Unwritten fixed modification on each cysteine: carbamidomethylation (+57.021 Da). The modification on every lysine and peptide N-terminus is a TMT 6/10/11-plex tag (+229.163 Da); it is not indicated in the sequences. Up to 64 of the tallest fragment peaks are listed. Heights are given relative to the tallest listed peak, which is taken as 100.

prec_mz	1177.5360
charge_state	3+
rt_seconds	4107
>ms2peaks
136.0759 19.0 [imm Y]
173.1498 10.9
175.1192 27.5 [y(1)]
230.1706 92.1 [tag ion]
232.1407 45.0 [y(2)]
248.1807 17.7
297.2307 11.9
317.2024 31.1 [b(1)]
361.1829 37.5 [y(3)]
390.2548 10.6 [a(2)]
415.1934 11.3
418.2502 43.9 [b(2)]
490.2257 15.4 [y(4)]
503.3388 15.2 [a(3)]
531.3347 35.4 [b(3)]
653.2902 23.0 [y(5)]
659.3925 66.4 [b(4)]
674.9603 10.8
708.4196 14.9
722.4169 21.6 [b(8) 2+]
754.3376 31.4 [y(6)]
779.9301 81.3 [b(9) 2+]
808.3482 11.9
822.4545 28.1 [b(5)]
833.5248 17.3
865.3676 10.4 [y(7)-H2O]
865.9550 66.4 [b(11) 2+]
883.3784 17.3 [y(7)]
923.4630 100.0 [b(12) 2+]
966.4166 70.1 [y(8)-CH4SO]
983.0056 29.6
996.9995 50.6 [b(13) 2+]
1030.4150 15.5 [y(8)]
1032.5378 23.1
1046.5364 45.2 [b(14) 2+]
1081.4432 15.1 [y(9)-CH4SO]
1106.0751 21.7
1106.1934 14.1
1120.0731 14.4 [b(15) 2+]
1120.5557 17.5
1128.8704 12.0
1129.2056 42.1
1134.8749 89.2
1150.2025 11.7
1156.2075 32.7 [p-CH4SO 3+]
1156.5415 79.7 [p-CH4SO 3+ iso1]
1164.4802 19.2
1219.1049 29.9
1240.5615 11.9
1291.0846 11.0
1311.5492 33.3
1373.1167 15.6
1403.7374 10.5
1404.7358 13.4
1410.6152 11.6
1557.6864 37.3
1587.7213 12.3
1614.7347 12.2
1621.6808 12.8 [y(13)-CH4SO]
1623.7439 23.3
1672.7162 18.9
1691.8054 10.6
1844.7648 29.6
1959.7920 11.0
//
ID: STLQYTYKDGDDFVFM(ox)DM(ox)ETYEEGR [almost certain, 99%]
Modifications: oxidation on M16 and oxidation on M18; Calculated monoisotopic mass: 3529.5947 Da; Precursor mass error: -2.4 ppm; Matched intensity: 63%; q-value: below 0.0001; Measured neutral mass: 3529.586 Da; Residues the ladder does not order: T6-K8, G10-D11, M16-D17

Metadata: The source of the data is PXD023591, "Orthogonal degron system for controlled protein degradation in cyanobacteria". Source organism: Synechococcus elongatus PCC 7942 = FACHB-805. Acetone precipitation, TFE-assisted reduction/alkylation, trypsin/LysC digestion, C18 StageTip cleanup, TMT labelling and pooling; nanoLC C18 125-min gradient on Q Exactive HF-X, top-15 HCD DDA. Sample conditions: strain: PCC 7942; method: TMT labelling, nanoLC-MS/MS Q Exactive HF-X, HCD DDA; mixed conditions: uninduced, 2 h induced, 4 h induced degron system (3 replicates each). Digested with trypsin.